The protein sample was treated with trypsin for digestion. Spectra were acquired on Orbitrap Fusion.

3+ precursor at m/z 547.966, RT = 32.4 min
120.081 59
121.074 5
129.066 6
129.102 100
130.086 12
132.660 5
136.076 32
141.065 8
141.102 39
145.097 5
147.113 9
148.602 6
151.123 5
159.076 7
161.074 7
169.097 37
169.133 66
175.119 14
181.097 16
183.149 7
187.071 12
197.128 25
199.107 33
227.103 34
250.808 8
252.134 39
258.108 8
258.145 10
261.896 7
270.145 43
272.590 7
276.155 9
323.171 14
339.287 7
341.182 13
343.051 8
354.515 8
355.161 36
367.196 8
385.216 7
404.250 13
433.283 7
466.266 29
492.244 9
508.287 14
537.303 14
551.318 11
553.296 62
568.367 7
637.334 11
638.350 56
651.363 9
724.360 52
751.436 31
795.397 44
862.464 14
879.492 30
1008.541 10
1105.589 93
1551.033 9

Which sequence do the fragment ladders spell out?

Precursor neutral mass is 1640.876 Da (m/z 547.966, charge state 3+).

y ions in order from the C-terminus, measured from water plus a proton (19.018):
y1 147.113: +128.095 = K
y2 276.155: +129.042 = E
y3 404.250: +128.095 = K
y4 551.318: +147.068 = F
y5 638.350: +87.032 = S
y6 751.436: +113.086 = L/I
y7 879.492: +128.056 = Q
y8 1008.541: +129.049 = E
y9 1105.589: +97.048 = P
Mass difference, last y ion to MH+: 536.29 = a stretch of undetermined residues

b ladder, starting at 1.007 for a proton, read from the N-terminus:
b2 169.097: +168.090 = a gap consistent with A + P
b3 270.145: +101.048 = T
b4 341.182: +71.037 = A
b6 537.303: +196.121 = a gap consistent with P + V

Sequence with mass gaps: [168.090]TA[196.121]PEQLSFKEK. L stands for leucine or isoleucine, which have the same mass.

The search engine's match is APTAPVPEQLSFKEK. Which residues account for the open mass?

- AP: calculated 168.090, observed 168.090
- PV: calculated 196.121, observed 196.121
The whole peptide comes to 1640.877 Da, against 1640.876 measured.

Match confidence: 99%
Annotated peaks:
  120.081 imm. F
  129.102 y1-H2O
  130.086 y1-NH3
  141.102 a2
  147.113 y1
  169.097 b2
  169.133 int(PV-CO)
  181.097 int(PT-H2O)
  197.128 int(PV)
  199.107 int(PT)
  227.103 int(PE)
  252.134 b3-H2O
  258.108 int(EQ)
  258.145 y2-H2O
  270.145 b3
  276.155 y2
  323.171 b4-H2O
  341.182 b4
  355.161 int(PEQ)
  367.196 int(PTAP)
  404.250 y3
  466.266 int(PTAPV)
  492.244 int(SFKE)
  537.303 b6
  551.318 y4
  553.296 y9++
  638.350 y5
  651.363 y11++
  751.436 y6
  862.464 y7-NH3
  879.492 y7
  1008.541 y8
  1105.589 y9